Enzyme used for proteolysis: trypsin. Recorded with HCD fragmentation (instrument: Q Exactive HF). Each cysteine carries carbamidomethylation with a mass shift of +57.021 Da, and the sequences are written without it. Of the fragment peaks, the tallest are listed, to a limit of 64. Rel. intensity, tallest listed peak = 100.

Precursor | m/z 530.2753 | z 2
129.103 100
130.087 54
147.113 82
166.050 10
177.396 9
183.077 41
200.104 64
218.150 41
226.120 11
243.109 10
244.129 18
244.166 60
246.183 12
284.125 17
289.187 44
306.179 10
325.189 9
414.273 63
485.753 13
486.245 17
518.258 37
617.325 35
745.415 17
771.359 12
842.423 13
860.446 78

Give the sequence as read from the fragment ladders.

The 2+ precursor at m/z 530.2753 corresponds to a neutral mass of 1058.536 Da.

Reading the y ions from the C-terminus, with water plus a proton (19.018) as the start:
y1 147.113: +128.095 = K
y2 218.150: +71.037 = A
y3 289.187: +71.037 = A
y5 518.258: +229.071 = maybe D + N; order not shown
y6 617.325: +99.067 = V
y7 745.415: +128.090 = K
y8 860.446: +115.031 = D
From: last y ion; to: whole peptide (MH+); difference: 199.10 = maybe A + Q; order not shown

b-ion ladder, read starting at the N-terminus, from a single proton (1.007):
b2 200.104: +199.097 = maybe A + Q; order not shown
b(n) 771.359: +571.255 = a gap that this step does not resolve
(MH+ - H2O) less the final b ion: 270.17 = a gap that this step does not resolve

From these steps alone: {199.097}DKV{229.071}AAK.

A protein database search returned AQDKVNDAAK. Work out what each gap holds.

- AQ: calculated 199.096, observed 199.097
- ND: calculated 229.070, observed 229.071
Whole peptide: calculated 1058.536 Da, measured 1058.536.

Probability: 99%
Peak assignments: [(129.103, "y1-H2O+"), (130.087, "y1-NH3+"), (147.113, "y1+"), (183.077, "b2-NH3+"), (200.104, "b2+"), (218.150, "y2+"), (244.129, "int DK"), (289.187, "y3+"), (485.753, "y9-H2O++"), (486.245, "y9-NH3++"), (518.258, "y5+"), (617.325, "y6+"), (745.415, "y7+"), (771.359, "b7+"), (842.423, "y8-H2O+"), (860.446, "y8+")]